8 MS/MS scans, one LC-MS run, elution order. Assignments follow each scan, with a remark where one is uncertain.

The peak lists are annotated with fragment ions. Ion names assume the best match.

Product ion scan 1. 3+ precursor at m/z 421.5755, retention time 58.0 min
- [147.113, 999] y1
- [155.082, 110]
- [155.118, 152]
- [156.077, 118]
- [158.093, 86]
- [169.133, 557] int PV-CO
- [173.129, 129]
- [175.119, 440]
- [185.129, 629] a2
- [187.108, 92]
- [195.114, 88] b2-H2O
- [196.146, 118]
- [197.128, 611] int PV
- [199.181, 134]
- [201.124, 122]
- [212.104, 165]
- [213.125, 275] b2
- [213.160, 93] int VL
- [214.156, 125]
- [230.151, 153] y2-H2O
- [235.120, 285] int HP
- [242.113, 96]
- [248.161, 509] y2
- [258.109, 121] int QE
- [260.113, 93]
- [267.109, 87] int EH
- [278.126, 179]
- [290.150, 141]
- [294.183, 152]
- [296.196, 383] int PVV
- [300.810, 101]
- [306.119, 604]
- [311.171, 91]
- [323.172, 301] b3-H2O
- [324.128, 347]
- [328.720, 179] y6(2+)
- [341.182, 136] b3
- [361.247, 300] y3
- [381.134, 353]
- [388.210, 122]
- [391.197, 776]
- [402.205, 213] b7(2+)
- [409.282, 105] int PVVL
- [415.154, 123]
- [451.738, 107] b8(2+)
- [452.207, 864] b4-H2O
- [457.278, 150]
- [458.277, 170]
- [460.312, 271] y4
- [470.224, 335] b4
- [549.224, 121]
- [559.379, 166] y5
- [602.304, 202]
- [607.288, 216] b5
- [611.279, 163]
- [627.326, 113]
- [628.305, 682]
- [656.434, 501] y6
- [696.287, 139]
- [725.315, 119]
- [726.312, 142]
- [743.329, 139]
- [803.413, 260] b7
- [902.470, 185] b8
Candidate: [+26.0157]-VSQEHPVVLTK
ID confidence: 85%
Lower-ranked matches: none found
Precursor mass error: +1.3 ppm | Matched intensity: 56% | Protein match: Carbamoyl-phosphate synthase [ammonia], mitochondrial (Cps1, P07756) | Protein positions: 1158-1168 | Species: Rattus norvegicus | Precursor neutral mass: 1261.705 Da

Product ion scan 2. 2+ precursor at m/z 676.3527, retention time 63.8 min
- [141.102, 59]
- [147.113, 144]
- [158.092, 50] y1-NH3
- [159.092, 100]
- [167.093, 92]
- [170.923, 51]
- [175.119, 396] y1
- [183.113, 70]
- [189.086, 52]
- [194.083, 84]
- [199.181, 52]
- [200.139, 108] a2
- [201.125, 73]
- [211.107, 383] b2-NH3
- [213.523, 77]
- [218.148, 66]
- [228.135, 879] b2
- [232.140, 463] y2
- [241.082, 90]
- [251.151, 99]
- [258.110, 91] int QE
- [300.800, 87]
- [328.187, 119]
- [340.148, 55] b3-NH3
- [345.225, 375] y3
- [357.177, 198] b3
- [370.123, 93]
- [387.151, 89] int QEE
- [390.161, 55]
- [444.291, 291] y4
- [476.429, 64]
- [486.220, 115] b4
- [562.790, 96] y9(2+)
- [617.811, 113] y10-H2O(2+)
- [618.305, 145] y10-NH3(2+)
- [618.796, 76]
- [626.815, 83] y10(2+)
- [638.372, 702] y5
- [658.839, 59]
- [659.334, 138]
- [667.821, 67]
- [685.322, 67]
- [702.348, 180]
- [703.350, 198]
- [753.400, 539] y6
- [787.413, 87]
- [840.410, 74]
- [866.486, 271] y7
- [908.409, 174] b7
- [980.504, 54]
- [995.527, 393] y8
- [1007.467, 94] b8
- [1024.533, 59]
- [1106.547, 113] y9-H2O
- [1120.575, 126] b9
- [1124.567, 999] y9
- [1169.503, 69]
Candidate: VQEEIDH[+57.0215]VIGR
ID confidence: 75%
Lower-ranked matches: none found
Precursor neutral mass: 1350.691 Da

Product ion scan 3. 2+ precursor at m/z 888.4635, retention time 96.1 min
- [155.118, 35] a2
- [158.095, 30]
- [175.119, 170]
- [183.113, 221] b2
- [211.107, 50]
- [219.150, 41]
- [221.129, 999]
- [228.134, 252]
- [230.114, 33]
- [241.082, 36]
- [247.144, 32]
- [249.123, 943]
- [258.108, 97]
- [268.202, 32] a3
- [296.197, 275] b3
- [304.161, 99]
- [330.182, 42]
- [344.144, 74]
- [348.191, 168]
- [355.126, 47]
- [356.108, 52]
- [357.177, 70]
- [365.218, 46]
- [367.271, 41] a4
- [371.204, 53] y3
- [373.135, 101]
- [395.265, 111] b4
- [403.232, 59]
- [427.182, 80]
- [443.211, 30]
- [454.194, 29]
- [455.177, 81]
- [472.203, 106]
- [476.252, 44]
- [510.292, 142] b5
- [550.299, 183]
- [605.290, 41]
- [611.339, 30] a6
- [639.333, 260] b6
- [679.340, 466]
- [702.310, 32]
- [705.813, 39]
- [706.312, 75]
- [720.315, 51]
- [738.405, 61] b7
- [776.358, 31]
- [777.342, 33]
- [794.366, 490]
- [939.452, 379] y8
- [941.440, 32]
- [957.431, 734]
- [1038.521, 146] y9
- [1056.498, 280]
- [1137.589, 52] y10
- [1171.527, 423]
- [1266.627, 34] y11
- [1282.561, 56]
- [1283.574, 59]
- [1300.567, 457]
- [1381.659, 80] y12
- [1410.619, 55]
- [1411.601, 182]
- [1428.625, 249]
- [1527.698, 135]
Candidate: [+26.0157]-VGLVDEVVPEDQVHSK
ID confidence: 90%
Lower-ranked matches: none found
Precursor mass error: +1.3 ppm | Matched intensity: 20% | Protein match: Enoyl-CoA delta isomerase 1, mitochondrial (Eci1, P23965) | Protein positions: 207-222 | Species: Rattus norvegicus | Precursor neutral mass: 1774.912 Da

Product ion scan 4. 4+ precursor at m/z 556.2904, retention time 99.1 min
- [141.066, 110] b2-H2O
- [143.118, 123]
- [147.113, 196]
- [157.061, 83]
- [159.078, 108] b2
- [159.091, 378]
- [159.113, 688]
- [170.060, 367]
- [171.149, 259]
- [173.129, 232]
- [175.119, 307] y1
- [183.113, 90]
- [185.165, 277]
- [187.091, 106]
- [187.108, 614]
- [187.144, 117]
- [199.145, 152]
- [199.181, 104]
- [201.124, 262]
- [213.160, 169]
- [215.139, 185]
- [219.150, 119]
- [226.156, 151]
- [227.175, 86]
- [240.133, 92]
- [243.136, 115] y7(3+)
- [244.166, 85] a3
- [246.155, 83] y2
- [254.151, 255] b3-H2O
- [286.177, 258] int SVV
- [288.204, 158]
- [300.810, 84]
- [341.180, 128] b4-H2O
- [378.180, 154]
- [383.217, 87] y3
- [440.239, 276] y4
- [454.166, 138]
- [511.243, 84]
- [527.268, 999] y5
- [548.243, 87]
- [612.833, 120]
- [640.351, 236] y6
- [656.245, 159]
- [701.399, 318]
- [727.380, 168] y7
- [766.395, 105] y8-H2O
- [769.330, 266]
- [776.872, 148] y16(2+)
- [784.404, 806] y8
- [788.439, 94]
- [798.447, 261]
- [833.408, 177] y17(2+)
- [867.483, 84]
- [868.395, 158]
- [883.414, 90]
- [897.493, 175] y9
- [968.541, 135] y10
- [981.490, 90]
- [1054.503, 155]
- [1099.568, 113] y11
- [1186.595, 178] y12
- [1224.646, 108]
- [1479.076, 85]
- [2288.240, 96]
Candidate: GTISVVLGGDHSMAIGSISGHAR
ID confidence: 99%
Lower-ranked matches: none found
Precursor mass error: +2.3 ppm | Matched intensity: 40% | Protein match: Arginase-1 (Arg1, P07824) | Protein positions: 91-113 | Species: Rattus norvegicus | Precursor neutral mass: 2221.132 Da | Cleavage: one end was not made by the enzyme

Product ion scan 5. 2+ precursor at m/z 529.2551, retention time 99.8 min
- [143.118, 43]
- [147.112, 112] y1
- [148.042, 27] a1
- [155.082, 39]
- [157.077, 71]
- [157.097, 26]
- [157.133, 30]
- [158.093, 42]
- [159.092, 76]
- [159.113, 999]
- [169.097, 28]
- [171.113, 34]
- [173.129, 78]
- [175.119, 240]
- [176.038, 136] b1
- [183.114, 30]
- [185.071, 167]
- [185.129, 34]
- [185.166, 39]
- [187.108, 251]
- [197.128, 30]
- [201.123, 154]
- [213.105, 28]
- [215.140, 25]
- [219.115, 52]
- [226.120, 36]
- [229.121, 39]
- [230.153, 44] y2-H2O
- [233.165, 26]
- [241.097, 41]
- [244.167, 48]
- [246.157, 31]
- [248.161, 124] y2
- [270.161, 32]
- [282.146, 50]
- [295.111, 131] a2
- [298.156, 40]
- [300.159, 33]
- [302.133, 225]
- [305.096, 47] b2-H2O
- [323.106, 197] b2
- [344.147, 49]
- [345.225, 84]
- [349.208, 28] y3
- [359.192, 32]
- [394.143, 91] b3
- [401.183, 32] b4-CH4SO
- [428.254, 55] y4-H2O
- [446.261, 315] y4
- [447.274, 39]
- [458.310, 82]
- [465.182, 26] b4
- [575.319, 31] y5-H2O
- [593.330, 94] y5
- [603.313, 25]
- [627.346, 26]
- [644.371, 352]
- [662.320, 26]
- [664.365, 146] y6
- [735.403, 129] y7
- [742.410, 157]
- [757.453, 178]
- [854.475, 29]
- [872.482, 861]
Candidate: [+27.9949]-M[+15.9949]FAAFPTTK
ID confidence: 90%
Lower-ranked matches: none found
Precursor mass error: +0.6 ppm | Matched intensity: 26% | Precursor neutral mass: 1056.496 Da

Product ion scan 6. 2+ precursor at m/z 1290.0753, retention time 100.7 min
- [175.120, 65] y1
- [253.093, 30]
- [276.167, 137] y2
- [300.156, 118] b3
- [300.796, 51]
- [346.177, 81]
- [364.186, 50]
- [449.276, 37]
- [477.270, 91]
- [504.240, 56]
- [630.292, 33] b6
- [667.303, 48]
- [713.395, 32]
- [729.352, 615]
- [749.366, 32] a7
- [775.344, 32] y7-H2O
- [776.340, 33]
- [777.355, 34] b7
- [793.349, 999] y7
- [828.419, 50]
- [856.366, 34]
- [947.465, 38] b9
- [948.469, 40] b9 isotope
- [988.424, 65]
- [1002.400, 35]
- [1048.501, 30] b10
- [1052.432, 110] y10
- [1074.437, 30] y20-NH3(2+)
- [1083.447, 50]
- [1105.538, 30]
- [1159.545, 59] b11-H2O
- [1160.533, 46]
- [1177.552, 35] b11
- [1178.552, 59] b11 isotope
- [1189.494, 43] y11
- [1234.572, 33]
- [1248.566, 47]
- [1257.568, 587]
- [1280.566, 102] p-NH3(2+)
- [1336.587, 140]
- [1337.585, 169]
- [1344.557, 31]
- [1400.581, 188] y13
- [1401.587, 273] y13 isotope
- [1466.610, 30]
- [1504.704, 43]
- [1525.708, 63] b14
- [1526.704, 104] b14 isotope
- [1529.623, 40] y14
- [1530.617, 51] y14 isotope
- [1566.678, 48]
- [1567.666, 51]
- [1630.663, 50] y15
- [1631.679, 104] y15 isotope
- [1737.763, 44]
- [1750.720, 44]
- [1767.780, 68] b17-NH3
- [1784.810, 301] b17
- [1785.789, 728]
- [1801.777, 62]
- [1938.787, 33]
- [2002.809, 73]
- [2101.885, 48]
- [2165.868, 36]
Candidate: GELLGC[+57.0215]FGLTEPNHGSDP[+15.9949]GSMETR picked at isotope +2
ID confidence: 35%
Lower-ranked matches: GELLGC[+57.0215]FGLTEPN[+0.9840]HGSDPGSM[+15.9949]ETR picked at isotope +1 (prob. 30%); GELLGC[+57.0215]FGLTEPNHGSDPGSM[+15.9949]ETR picked at isotope +2 (prob. 25%)
Protein match: Glutaryl-CoA dehydrogenase, mitochondrial (Gcdh, A6IY64) | Protein positions: 180-203 | Species: Rattus norvegicus | Precursor neutral mass: 2578.136 Da (M+2 peak)

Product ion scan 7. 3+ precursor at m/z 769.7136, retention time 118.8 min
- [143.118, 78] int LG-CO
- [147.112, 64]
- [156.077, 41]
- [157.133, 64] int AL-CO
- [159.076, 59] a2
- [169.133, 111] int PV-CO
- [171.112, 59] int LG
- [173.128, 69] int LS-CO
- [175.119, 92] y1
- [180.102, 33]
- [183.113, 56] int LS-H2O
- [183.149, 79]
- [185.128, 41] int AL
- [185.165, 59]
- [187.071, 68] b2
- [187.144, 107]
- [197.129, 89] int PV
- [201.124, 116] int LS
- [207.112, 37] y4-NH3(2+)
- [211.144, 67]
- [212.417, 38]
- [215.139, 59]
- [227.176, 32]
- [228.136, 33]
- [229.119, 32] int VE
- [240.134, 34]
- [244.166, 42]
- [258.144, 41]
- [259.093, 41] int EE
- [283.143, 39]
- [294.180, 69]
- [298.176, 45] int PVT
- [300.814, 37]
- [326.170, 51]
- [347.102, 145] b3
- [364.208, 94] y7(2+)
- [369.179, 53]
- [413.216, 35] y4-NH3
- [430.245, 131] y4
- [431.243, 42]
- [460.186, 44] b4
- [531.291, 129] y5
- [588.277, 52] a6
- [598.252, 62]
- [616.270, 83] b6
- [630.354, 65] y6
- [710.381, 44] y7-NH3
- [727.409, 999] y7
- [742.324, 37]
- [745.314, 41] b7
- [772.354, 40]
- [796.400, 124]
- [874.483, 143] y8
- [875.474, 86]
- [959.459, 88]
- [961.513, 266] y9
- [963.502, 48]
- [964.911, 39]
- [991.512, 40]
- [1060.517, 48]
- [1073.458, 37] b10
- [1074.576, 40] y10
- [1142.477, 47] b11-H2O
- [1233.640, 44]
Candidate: GEC[+57.0215]LGVEEQASALSFPVTPASR picked at isotope +2
ID confidence: 99%
Lower-ranked matches: none found
Matched intensity: 67% | Protein match: Protein 4.1 (Epb41, A6ISR5) | Protein positions: 825-846 | Species: Rattus norvegicus | Precursor neutral mass: 2306.119 Da (M+2 peak)

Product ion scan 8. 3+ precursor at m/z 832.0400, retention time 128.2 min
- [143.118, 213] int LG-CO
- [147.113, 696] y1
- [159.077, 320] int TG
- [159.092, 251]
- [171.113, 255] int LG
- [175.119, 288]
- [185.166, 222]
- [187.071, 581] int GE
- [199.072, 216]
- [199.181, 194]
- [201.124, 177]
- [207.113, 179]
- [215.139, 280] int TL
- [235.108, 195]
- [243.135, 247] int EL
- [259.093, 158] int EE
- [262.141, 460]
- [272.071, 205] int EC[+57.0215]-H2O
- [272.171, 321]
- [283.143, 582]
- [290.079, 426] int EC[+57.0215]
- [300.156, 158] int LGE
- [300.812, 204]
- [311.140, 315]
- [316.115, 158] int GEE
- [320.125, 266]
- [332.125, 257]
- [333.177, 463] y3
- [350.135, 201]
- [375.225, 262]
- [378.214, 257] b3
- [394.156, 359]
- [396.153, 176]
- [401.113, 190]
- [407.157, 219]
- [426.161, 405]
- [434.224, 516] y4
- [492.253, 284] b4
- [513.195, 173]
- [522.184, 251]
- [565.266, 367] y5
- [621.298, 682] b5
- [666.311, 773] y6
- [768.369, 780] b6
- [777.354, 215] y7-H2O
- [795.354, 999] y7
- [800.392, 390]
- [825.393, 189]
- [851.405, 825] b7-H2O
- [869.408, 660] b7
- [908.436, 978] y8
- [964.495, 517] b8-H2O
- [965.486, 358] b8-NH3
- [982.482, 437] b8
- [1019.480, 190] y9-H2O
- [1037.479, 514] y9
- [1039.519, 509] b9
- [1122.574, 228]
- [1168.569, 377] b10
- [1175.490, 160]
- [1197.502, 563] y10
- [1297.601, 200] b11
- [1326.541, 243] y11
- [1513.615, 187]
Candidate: [+27.9949]-VIHNEFTLGEEC[+57.0215]ELETMTGEK
ID confidence: 80%
Lower-ranked matches: none found
Precursor neutral mass: 2493.098 Da

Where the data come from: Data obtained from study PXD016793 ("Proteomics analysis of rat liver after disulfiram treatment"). The sample derives from Rattus norvegicus. The study asks how long-term dietary disulfiram changes the liver proteome in relation to its anti-obesity effects. Male Sprague-Dawley rats were fed standard diet alone or supplemented with a low or high dose of disulfiram for 12 weeks (8 per group). Livers were analysed by label-free proteomics. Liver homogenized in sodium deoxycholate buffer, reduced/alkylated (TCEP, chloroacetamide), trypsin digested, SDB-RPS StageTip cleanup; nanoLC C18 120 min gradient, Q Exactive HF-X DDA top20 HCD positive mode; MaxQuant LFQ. The sample: strain: Sprague-Dawley; material: liver; treatment: disulfiram; dose: 100 mg/kg body weight; medium: standard diet; time: 12 weeks. The protease used was trypsin. Fragmentation used: HCD.